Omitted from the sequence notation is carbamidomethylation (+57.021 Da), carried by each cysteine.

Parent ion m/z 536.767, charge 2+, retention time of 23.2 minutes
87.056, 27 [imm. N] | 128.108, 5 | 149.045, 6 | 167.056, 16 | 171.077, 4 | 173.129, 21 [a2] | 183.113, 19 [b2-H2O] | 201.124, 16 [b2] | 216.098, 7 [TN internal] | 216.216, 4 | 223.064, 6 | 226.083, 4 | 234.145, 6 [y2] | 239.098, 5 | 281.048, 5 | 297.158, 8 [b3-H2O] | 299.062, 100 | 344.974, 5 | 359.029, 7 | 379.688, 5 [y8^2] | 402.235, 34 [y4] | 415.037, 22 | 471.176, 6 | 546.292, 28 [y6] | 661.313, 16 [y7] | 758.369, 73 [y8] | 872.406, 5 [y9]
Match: VTNPDGSPASK
Assignment confidence: high, 99%
Close rivals: none
Mods: none; Share of listed intensity explained: 57%; Bonds covered: 6 of 10; Measured neutral mass: 1071.519 Da; Order taken from the database: V1-T2, G6-S7, P8-A9, S10-K11

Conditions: Cleavage enzyme: trypsin. The mass spectrometer used for acquisition was Q Exactive Plus.